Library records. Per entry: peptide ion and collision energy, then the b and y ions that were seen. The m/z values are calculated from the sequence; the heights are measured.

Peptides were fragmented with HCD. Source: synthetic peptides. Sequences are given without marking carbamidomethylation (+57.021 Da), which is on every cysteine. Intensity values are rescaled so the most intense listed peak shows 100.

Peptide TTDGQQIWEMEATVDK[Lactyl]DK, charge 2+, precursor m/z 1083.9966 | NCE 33
147.113 : 14% y1; 203.103 : 18% b2; 262.140 : 22% y2
462.256 : 38% y3; 503.210 : 19% b5; 577.283 : 56% y4
631.268 : 26% b6; 676.351 : 28% y5; 777.399 : 31% y6
848.436 : 42% y7; 977.479 : 28% y8; 1108.519 : 48% y9
1237.562 : 44% y10; 1423.641 : 100% y11; 1536.725 : 33% y12
1664.784 : 17% y13

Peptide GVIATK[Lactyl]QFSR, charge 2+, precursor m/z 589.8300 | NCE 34
157.097 : 48% b2; 175.119 : 40% y1; 270.181 : 100% b3
409.219 : 5% y3; 909.479 : 67% y7; 1022.563 : 9% y8

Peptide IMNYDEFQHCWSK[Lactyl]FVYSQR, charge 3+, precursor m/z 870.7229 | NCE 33
175.119 : 58% y1; 245.132 : 52% b2; 303.178 : 15% y2
359.175 : 23% b3; 390.210 : 48% y3; 553.273 : 100% y4
652.341 : 58% y5; 799.410 : 93% y6; 999.526 : 40% y7
1086.558 : 84% y8; 1272.637 : 82% y9

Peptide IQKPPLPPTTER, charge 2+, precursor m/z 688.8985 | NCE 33
175.119 : 6% y1; 242.150 : 21% b2; 350.685 : 8% y6++
370.245 : 1% b3; 455.753 : 2% y8++; 467.298 : 2% b4
504.280 : 56% y9++; 568.327 : 9% y10++; 603.310 : 2% y5
677.434 : 1% b6; 700.362 : 21% y6; 813.446 : 4% y7
910.499 : 24% y8; 1007.552 : 100% y9; 1135.647 : 10% y10

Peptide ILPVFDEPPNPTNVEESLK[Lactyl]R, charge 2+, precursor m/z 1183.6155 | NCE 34
175.119 : 20% y1; 227.175 : 14% b2; 324.228 : 10% b3
375.235 : 7% y2; 423.297 : 2% b4; 488.319 : 5% y3
575.351 : 11% y4; 622.828 : 5% y10++; 704.394 : 14% y5
728.376 : 3% y12++; 776.902 : 100% y13++; 833.436 : 16% y6
932.505 : 10% y7; 1046.548 : 9% y8; 1070.531 : 5% y18++
1122.583 : 3% b10; 1147.595 : 5% y9; 1244.648 : 63% y10
1358.691 : 9% y11; 1455.744 : 35% y12; 1552.797 : 87% y13
1681.839 : 12% y14; 1796.866 : 7% y15; 1943.935 : 5% y16

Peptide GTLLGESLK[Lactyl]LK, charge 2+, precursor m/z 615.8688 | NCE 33
147.113 : 22% y1; 159.076 : 7% b2; 260.197 : 9% y2
272.160 : 19% b3; 385.245 : 3% b4; 442.266 : 2% b5
460.313 : 18% y3; 480.292 : 1% y8++; 573.397 : 7% y4
660.429 : 19% y5; 789.472 : 12% y6; 846.493 : 100% y7
959.577 : 36% y8; 1072.661 : 5% y9

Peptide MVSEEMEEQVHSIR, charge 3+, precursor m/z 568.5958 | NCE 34
175.119 : 74% y1; 231.116 : 61% b2; 256.651 : 6% y4++
288.203 : 21% y2; 318.148 : 11% b3; 375.235 : 81% y3
434.735 : 11% y7++; 499.257 : 17% y8++; 512.294 : 100% y4
564.777 : 28% y9++; 611.362 : 52% y5; 629.298 : 28% y10++
693.820 : 13% y11++; 737.336 : 52% y12++; 739.421 : 55% y6
868.464 : 77% y7; 997.506 : 94% y8; 1128.547 : 62% y9
1257.589 : 35% y10